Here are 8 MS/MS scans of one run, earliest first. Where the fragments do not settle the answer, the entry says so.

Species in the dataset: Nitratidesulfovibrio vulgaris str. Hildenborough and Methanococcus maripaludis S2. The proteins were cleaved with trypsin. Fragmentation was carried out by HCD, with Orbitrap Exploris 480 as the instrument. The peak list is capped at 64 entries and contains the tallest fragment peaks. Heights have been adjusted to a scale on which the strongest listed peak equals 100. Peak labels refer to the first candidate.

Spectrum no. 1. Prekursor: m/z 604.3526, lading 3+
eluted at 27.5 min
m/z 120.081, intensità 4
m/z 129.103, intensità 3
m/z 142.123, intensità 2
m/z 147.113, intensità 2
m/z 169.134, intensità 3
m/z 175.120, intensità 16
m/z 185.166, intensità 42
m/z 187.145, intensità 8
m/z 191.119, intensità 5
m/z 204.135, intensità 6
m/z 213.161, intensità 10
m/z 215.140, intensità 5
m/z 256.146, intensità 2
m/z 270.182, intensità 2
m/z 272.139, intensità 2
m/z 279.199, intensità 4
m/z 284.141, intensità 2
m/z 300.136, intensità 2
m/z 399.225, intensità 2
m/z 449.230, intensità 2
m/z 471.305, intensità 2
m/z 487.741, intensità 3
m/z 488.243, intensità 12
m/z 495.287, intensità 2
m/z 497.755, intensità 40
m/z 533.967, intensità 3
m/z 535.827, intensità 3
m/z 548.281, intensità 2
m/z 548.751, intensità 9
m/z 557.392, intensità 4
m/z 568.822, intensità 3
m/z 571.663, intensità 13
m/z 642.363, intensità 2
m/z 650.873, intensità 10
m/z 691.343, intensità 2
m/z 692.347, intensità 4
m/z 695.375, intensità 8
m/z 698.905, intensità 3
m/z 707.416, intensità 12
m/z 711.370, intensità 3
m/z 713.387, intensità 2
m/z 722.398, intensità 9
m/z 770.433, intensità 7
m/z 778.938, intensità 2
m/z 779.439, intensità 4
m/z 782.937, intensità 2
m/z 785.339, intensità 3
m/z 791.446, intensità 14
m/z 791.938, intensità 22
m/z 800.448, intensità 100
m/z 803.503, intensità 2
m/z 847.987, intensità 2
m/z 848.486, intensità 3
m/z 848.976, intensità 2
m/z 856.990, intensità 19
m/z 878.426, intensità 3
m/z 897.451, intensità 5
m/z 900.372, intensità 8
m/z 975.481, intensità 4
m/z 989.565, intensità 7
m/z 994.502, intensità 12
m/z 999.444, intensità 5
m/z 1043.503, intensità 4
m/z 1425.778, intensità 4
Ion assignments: none made
Best hit: unknown

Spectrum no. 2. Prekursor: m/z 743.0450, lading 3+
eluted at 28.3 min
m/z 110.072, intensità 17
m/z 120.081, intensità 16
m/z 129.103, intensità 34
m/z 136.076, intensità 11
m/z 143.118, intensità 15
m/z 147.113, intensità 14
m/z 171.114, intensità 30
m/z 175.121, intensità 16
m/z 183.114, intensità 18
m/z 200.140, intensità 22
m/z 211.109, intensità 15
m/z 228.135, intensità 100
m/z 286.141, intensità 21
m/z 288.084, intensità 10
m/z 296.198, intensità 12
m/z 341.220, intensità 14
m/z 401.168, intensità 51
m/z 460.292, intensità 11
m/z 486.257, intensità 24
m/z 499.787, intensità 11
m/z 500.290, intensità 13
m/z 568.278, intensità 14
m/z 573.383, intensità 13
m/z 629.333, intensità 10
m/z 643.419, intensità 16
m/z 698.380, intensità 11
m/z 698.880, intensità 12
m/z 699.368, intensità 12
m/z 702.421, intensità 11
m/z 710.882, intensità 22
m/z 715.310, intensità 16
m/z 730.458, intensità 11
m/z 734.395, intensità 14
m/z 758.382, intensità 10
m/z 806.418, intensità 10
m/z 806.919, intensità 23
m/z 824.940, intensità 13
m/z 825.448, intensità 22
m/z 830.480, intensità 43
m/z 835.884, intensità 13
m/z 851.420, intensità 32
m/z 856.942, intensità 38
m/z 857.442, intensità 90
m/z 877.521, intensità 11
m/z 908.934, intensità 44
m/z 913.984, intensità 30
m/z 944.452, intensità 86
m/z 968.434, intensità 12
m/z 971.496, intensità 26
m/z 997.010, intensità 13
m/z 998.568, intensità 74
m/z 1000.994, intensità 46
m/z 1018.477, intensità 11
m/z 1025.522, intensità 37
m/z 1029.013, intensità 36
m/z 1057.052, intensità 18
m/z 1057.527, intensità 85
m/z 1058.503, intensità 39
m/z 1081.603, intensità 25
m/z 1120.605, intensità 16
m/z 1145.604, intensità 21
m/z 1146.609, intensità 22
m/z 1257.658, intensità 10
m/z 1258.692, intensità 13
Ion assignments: y1 175.12; y4 460.29; y5 573.38; y6 702.42; y8 830.48; y10 998.57; y10(2+) 499.79; y11 1145.60; y12 1258.69; y13(2+) 698.38; y15(2+) 806.42; y16(2+) 856.94; b2 171.11; b3 286.14; b4 401.17; b9 968.43; y11-CH4SO 1081.60; y16-CH4SO(2+) 824.94; a2 143.12; int. GDD 288.08; imm H 110.07; y10(2+)+i 500.29; y13(2+)+i 698.88; y15(2+)+i 806.92; y16-CH4SO(2+)+i 825.45; y16(2+)+i 857.44; y11+i 1146.61
Best hit: LGDDITTDHIM[+15.9949]PAGAEITALR as its M+1 isotope
Confidence: firm, 99%

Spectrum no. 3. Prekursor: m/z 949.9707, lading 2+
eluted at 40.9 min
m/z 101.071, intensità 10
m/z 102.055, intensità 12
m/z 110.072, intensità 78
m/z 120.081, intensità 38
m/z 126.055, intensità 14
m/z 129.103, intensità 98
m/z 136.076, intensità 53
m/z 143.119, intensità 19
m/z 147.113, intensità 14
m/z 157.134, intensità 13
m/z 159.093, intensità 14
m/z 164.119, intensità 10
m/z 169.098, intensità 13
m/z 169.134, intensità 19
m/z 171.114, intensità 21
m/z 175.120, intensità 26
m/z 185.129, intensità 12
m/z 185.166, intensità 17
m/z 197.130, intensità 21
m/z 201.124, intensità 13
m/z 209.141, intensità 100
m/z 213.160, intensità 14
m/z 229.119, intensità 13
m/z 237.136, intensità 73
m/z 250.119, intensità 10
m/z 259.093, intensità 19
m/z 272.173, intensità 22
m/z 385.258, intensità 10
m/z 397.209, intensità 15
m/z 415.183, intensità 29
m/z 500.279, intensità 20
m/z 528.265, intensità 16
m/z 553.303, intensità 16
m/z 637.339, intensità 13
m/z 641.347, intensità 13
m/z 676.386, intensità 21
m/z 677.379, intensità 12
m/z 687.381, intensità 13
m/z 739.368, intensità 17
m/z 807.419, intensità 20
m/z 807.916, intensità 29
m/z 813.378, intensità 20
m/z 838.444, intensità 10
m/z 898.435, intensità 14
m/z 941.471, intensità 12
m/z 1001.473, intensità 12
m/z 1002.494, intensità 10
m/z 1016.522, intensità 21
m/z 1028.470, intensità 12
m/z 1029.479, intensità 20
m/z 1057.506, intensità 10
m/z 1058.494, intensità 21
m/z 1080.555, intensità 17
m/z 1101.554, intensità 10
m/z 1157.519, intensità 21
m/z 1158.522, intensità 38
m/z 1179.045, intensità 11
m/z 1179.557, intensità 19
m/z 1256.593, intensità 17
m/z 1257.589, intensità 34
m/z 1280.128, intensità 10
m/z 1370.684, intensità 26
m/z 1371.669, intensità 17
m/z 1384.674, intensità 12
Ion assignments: y1 175.12; y2 272.17; y3 385.26; y4 500.28; y5 637.34; y8 1028.47; y9 1157.52; y10 1256.59; b2 171.11; b4 415.18; b5 528.27; b6 641.35; b14(2+) 813.38; a2 143.12; imm E 102.06; imm H 110.07; y8+i 1029.48; y9+i 1158.52; y10+i 1257.59
Best hit: AVEDILVEMEMHDIPR as its M+2 isotope
Confidence: firm, 99%

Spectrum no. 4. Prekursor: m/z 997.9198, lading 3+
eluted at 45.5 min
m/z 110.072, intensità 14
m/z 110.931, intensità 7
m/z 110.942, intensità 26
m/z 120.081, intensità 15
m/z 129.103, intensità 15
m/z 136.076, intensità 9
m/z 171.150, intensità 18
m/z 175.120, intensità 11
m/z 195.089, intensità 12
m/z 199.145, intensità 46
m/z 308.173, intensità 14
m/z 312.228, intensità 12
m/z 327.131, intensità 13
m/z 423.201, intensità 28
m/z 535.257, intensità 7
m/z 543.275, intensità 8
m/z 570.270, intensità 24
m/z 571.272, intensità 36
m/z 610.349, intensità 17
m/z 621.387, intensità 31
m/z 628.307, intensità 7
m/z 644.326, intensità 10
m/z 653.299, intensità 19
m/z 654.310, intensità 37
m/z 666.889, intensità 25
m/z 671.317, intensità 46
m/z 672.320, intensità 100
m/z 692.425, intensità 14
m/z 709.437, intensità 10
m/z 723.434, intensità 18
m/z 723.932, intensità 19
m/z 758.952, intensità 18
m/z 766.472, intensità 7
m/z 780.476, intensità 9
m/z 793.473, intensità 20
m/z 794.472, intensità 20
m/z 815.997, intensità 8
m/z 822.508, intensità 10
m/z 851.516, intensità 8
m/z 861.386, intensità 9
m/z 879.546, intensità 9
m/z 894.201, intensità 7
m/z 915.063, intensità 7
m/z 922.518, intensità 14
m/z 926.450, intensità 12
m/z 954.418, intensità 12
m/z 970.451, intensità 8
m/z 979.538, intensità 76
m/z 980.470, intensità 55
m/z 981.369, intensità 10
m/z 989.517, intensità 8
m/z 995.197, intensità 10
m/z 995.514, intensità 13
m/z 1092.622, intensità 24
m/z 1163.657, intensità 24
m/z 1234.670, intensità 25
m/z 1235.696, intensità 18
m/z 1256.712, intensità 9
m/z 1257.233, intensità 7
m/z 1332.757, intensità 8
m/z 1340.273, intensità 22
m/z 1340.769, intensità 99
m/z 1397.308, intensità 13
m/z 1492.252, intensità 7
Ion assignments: y1 175.12; y5 621.39; y6 692.43; y7 793.47; y8 922.52; y9 979.54; y10 1092.62; y11 1163.66; y24(2+) 1256.71; y27(2+) 1397.31; b2 199.15; b3 312.23; b17(2+) 879.55; b18(2+) 915.06; a2 171.15; imm H 110.07; y7+i 794.47
Best hit: VVLPAGTLLRPQ[+0.9840]EVGLLAALGETAPLVHR
Confidence: tentative, 55%
Runners-up: something else (tentative, 45%)

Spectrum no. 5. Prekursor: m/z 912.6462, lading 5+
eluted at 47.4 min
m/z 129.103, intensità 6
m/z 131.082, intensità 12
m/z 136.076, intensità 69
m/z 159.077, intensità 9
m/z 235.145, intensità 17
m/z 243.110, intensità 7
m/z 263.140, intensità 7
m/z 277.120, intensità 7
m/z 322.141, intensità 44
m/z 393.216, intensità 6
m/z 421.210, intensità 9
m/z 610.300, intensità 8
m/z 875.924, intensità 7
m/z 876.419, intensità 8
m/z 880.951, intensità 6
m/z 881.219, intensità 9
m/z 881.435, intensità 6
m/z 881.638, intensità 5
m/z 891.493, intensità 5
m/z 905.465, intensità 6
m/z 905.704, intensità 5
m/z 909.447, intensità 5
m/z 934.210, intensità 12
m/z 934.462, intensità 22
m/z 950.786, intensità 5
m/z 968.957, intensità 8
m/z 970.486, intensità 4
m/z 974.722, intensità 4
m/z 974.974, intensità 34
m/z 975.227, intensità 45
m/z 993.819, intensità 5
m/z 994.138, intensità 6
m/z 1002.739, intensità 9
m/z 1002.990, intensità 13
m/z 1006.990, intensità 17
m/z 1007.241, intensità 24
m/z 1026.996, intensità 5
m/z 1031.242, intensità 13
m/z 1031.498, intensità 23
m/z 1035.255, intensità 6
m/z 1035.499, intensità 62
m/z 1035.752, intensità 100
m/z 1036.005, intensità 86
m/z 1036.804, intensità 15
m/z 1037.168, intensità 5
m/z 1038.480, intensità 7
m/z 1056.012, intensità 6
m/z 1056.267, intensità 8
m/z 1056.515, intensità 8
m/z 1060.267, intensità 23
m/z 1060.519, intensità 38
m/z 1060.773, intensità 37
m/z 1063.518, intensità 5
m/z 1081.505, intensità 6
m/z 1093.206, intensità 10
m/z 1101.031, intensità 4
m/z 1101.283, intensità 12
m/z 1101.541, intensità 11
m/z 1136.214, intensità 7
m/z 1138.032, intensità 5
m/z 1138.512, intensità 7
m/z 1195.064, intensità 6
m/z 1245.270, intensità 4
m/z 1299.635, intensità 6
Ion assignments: y10(2+) 610.30; y15(2+) 875.92; y16(2+) 968.96; y19(2+) 1138.03; b2 159.08; b3 322.14; b4 421.21; b26(3+) 970.49; a2 131.08; a4 393.22; imm Y 136.08; y15(2+)+i 876.42
Best hit: SAYVNQYDVLEGIKEGGTFVLNSHWTSVEDMERELPASMR as its M+1 isotope
Confidence: speculative, 25%
Runners-up: SAYVNQYDVLEGIKEGGTFVLN[+0.9840]SHWTSVEDMERELPASMR (speculative, 25%); something else (tentative, 50%)

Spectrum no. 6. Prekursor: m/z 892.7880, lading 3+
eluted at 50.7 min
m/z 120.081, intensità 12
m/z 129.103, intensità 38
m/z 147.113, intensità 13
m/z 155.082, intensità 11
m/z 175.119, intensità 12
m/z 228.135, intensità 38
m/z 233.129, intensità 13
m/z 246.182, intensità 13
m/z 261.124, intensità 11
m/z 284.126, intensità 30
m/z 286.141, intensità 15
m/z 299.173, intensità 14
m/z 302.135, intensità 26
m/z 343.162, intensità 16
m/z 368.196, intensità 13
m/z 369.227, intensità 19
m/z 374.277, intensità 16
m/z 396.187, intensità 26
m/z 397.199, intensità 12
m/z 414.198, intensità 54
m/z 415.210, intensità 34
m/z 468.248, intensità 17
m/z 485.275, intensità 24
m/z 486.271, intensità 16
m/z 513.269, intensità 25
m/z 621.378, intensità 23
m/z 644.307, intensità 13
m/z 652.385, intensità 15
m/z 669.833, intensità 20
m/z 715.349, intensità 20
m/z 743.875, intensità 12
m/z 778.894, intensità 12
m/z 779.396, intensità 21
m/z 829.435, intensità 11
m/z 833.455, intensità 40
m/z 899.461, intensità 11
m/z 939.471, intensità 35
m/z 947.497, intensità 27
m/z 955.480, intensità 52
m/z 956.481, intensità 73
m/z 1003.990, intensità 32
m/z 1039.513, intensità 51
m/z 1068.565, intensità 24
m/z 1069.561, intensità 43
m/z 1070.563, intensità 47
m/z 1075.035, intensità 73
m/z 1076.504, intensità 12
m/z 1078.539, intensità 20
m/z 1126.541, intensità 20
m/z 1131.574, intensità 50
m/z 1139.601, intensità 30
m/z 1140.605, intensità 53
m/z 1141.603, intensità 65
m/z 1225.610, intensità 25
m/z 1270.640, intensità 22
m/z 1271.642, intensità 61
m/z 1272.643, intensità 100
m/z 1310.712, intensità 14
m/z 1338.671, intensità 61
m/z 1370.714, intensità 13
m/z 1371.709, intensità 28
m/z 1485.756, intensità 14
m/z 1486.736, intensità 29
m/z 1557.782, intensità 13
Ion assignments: y1 175.12; y5 621.38; y7 833.46; y8 947.50; y9 1078.54; y11(2+) 669.83; y17(2+) 1003.99; y18(2+) 1039.51; y19(2+) 1075.04; y20(2+) 1131.57; b3 302.14; b11 1126.54; b12 1225.61; b2-H2O 155.08; b3-H2O 284.13; prec(2+) 1338.67; imm F 120.08
Best hit: ATEILAAEGFTVLPYMNPDLYVAR and a sodium ion in place of a proton (+21.982 Da), position not fixed by the fragments
Confidence: good, 90%

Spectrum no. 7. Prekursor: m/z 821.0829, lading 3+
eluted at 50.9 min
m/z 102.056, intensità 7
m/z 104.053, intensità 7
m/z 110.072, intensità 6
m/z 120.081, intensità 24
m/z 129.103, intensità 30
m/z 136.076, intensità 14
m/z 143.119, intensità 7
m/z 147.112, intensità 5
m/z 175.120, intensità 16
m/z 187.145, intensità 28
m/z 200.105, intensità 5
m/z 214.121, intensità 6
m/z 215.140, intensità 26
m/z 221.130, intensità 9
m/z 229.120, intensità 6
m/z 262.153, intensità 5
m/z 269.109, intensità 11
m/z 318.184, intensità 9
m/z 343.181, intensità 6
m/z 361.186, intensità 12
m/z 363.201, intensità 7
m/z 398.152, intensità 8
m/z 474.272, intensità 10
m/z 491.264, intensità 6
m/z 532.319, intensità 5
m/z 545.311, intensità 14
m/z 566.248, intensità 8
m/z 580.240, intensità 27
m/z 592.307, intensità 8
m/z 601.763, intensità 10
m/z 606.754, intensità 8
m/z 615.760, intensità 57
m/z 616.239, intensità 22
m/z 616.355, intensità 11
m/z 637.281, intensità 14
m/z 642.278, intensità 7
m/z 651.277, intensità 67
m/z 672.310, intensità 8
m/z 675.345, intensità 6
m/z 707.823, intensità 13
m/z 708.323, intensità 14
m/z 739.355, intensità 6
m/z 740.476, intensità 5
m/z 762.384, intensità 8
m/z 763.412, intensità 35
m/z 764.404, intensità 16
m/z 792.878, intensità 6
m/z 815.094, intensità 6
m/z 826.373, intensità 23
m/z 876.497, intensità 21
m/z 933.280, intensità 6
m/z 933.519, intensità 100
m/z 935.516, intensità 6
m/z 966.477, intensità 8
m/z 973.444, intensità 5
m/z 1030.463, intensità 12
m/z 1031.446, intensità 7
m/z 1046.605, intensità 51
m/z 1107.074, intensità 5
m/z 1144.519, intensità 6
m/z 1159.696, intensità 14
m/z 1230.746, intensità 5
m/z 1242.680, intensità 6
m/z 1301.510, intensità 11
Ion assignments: y1 175.12; y3 361.19; y4 474.27; y5 545.31; y6 616.36; y7 763.41; y8 876.50; y9 933.52; y10 1046.61; y11 1159.70; y12 1230.75; b2 269.11; b3 398.15; b11(2+) 580.24; b12(2+) 615.76; b13(2+) 651.28; b14(2+) 707.82; b16(2+) 792.88; b12-H2O(2+) 606.75; b13-H2O(2+) 642.28; int. AGA 200.11; int. AAA 214.12; int. GLF 318.18; imm E 102.06; imm M 104.05; imm H 110.07; imm F 120.08; b14(2+)+i 708.32
Best hit: MHEMKGDMAGAAAILGLFAALGER as its M+1 isotope
Confidence: firm, 99%

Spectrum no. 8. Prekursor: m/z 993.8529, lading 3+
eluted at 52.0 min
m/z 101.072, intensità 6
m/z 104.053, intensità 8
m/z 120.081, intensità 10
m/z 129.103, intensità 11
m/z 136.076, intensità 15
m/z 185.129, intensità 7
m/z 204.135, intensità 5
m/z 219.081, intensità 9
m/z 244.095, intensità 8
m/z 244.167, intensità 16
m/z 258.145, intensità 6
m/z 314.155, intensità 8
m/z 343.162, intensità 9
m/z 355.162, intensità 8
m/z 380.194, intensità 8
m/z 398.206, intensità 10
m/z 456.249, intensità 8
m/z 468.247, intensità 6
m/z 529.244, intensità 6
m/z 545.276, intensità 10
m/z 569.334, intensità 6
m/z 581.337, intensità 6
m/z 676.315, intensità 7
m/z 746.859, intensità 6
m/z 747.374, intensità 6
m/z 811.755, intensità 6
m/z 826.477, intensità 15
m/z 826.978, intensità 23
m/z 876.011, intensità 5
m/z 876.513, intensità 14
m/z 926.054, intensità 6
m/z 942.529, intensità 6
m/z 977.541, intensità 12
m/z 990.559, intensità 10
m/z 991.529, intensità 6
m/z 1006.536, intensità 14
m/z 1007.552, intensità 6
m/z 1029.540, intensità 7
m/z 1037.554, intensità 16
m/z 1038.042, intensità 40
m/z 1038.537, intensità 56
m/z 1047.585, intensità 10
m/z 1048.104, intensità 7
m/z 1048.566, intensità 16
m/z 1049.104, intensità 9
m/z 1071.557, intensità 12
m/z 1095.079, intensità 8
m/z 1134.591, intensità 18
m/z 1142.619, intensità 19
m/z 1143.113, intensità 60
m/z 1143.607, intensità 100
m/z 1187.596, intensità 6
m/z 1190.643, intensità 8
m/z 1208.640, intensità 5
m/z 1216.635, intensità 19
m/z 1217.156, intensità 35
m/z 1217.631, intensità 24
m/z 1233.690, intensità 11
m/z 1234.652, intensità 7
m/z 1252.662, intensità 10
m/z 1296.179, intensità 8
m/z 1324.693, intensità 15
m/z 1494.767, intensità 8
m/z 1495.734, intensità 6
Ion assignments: y2 244.17; y11 1134.59; y14(2+) 747.37; y19(2+) 1038.04; y21(2+) 1143.11; y22(2+) 1216.64; b2 219.08; y1-H2O 129.10; y10-H2O 1029.54; b3-H2O 314.16; b6-H2O 529.24; b7-H2O 676.32; int. SIG 258.15; imm M 104.05; imm F 120.08; y19(2+)+i 1038.54; y21(2+)+i 1143.61
Best hit: MSIGSAFPLPEQ[+0.9840]LLMEVSGKDMLTGTPK as its M+1 isotope
Confidence: tentative, 55%
Runners-up: MSIGSAFPLPEQLLMEVSGKDMLTGTPK as its M+2 isotope (speculative, 35%)